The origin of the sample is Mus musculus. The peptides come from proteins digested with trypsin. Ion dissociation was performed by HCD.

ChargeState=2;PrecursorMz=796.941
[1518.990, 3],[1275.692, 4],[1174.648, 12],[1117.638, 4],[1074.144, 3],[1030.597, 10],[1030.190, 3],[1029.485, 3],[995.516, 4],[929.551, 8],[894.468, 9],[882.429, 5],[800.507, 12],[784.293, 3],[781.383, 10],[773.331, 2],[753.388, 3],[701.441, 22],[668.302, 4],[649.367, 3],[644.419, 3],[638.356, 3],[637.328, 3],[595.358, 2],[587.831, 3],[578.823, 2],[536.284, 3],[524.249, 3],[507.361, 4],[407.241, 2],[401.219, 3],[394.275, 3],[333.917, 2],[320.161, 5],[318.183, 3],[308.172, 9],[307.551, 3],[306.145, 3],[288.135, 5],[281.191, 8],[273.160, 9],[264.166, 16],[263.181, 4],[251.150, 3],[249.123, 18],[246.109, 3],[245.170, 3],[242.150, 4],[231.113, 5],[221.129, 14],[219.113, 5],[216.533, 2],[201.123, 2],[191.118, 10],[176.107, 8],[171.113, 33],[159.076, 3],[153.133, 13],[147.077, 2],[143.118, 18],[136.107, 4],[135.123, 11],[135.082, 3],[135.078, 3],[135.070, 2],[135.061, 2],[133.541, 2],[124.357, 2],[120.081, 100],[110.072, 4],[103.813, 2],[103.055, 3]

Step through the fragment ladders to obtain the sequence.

Precursor m/z 796.941, charge 2+, neutral mass 1591.867 Da.

The y ladder begins at 19.018 (water plus a proton) and is read from the C-terminus:
y1 153.133: +134.115 = K(+6.02)
y2 281.191: +128.058 = Q
y3 394.275: +113.084 = L/I
y4 507.361: +113.086 = L/I
y5 644.419: +137.058 = H
y6 701.441: +57.022 = G
y7 800.507: +99.066 = V
y8 929.551: +129.044 = E
y9 1030.597: +101.046 = T
y10 1117.638: +87.041 = S
y11 1174.648: +57.010 = G
y12 1275.692: +101.044 = T
Last y ion to whole peptide (MH+): 317.18 = an unread stretch

b series, N-terminal end first, starting from the mass of a proton (1.007):
b2 171.113: +170.106 = a gap that could be A + V, or G + L/I
b3 318.183: +147.070 = F

The steps fix [170.106]FTGSTEVGHLLQK[Label:13C(6)], where a mass stands for residues that they leave open. L is written for L/I.

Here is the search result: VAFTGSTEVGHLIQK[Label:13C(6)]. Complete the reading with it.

- VA: calculated 170.106, observed 170.106
Peptide mass: 1591.867 Da (calculated).

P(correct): 99%
Peak labels:
mz,ion
110.07,H immonium
120.08,F immonium
135.12,y1-H2O
136.11,y1-NH3
143.12,a2
153.13,y1
159.08,int. TG
171.11,b2
191.12,int. AF-CO
219.11,int. AF
221.13,int. FT-CO
231.11,int. FT-H2O
242.15,int. IQ
246.11,int. TGS
249.12,int. FT
251.15,int. HL
263.18,y2-H2O
264.17,y2-NH3
281.19,y2
288.14,int. FTG-H2O
306.15,int. FTG
308.17,int. GHL
318.18,b3
320.16,int. AFT
394.28,y3
401.22,b4-H2O
407.24,int. VGHL
507.36,y4
578.82,y11-H2O^2+
587.83,y11^2+
638.36,y12^2+
644.42,y5
701.44,y6
800.51,y7
929.55,y8
1030.60,y9
1117.64,y10
1174.65,y11
1275.69,y12